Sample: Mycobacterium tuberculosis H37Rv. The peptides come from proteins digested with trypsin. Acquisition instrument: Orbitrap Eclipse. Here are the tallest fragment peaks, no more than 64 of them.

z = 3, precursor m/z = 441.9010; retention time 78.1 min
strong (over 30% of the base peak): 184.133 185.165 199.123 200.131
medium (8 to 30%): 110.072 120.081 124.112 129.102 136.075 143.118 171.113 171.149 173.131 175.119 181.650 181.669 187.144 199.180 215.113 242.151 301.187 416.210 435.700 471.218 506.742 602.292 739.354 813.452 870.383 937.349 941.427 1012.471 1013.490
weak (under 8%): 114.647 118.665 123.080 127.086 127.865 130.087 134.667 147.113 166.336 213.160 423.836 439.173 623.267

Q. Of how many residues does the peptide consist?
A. A total of 12 residues.

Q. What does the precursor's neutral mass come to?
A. The expression (m/z − 1.00728) × 3 evaluates to 1322.681 Da.

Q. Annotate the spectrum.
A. y1 +K (147.11); y3 +GP (301.19); y4 +D (416.21); y5 +W (602.29); y6 +H (739.35); y7 +M (870.38); y7 2+ (435.70); y8 +A (941.43); y8 2+ (471.22); y9 +A (1012.47); y9 2+ (506.74); b2 +LV (213.16); y1-H2O (129.10); y1-NH3 (130.09); a2 (185.17); int(VAA) (242.15); int(HWD) (439.17); imm. H (110.07)

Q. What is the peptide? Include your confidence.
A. LVVAAMHWDGPK [0.99]

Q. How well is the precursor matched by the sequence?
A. A theoretical m/z of 441.9008 puts the error at +0.5 ppm.